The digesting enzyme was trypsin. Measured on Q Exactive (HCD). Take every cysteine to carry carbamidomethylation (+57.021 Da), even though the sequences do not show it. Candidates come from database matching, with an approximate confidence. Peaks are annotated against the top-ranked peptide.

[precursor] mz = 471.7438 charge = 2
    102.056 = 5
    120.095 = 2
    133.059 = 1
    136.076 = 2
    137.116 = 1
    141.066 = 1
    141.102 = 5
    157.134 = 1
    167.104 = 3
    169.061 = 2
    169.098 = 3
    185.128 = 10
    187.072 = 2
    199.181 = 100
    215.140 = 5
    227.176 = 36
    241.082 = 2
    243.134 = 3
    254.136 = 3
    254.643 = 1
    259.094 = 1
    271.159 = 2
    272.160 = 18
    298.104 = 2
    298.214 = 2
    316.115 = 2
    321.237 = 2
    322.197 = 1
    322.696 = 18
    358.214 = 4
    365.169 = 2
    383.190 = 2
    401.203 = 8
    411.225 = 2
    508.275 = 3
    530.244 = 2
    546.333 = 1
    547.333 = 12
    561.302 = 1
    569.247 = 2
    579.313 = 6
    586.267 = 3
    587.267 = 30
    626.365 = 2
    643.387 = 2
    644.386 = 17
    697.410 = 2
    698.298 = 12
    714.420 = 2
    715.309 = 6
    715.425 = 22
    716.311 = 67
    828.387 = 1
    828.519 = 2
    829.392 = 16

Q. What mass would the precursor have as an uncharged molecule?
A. Subtract 1.00728 from the m/z and multiply the result by 2: 941.473 Da.

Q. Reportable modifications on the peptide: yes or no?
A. Modified: yes (a heavy SILAC label on R8).

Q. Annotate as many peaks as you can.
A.
  185.128 y1
  272.160 y2
  401.203 y3
  530.244 y4
  587.267 y5
  716.311 y6
  829.392 y7
  227.176 b2
  383.190 y3-H2O
  698.298 y6-H2O
  199.181 a2
  169.061 internal EG-H2O
  187.072 internal EG
  215.140 internal LE-CO
  241.082 internal EE-H2O
  243.134 internal LE
  259.094 internal EE
  298.104 internal EGE-H2O
  316.115 internal EGE
  102.056 immonium E

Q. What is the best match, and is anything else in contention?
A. LLEGEESR[+10.0083]
Match probability: 0.99

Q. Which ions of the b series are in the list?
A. b2.

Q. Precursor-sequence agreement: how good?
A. m/z (calc) = 471.7419; error = +3.9 ppm.